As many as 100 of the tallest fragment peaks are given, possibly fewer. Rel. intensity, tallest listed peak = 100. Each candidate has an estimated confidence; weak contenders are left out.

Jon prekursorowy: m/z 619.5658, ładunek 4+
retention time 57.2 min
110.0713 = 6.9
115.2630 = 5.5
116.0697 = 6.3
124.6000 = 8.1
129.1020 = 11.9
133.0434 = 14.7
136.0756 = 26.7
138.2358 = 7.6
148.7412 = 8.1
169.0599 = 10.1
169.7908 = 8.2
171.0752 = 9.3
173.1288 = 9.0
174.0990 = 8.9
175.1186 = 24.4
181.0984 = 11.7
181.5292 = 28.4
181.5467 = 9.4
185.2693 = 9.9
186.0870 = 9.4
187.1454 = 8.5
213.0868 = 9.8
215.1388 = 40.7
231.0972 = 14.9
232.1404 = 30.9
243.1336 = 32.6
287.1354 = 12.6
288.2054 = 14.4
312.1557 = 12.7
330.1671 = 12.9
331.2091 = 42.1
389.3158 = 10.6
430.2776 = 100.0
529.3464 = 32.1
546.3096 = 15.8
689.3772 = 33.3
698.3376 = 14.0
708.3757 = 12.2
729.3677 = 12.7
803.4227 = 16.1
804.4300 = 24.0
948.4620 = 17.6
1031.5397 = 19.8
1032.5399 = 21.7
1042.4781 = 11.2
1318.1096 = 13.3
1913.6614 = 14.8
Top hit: IETSSPTVTEGQTLDLNC[Carbamidomethyl]VVVGR
Confidence in the match: 90%
Formula: C103H175N29O39S
Theoretical neutral mass: 2474.2323 Da
Error: +0.7 ppm
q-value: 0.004
Source protein: Basement membrane-specific heparan sulfate proteoglycan core protein (Hspg2, E9PZ16)
Residues whose order the peaks leave open: I1-E2, T3-L14, D15-L16
Assignments:
m/z 175.1186: y1
m/z 232.1404: y2
m/z 331.2091: y3
m/z 430.2776: y4
m/z 529.3464: y5
m/z 689.3772: y6
m/z 803.4227: y7
m/z 1031.5397: y9
m/z 243.1336: b2
m/z 698.3376: b7-H2O
m/z 215.1388: a2
m/z 186.0870: int(GQ)
m/z 213.0868: int(ET-H2O)
m/z 231.0972: int(ET)
m/z 287.1354: int(GQT)
m/z 312.1557: int(VTE-H2O)
m/z 330.1671: int(VTE)
m/z 133.0434: immonium C(cam)
m/z 1032.5399: y9 iso1

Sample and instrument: Sample source (organism): Mus musculus. Proteins were digested with trypsin. Acquired on LTQ Orbitrap Elite with HCD.